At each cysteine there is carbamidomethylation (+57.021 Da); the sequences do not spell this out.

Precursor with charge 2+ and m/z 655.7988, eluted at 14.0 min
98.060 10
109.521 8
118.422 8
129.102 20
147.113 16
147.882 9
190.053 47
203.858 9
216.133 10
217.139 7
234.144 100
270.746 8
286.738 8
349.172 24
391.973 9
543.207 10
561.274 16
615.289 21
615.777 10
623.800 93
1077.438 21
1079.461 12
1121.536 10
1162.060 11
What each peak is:
129.102 y1-H2O
147.113 y1
190.053 b1
216.133 y2-H2O
234.144 y2
349.172 y3
561.274 y10 2+
623.800 precursor-CH4SO 2+
1121.536 y10
Likeliest peptide: [+42.0106]-M[+15.9949]ENNKTSVDSK
Estimated confidence: fairly confident, 90%
Close rivals: none close
PTMs: acetylation on the N-terminus and oxidation on M1
Calculated monoisotopic mass: 1309.5820 Da
Precursor mass error: +0.8 ppm
Source protein: Caspase-3 (Casp3, P70677)
Species: Mus musculus
Order not fixed by the main ion series: E2-V8

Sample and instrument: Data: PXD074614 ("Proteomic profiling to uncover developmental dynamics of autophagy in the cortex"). The specimen is from Mus musculus. Sample details: material: cortical synaptosomes; genotype: wild type; time: postnatal day 5. Digestion of the proteins employed trypsin. Instrument | Q Exactive.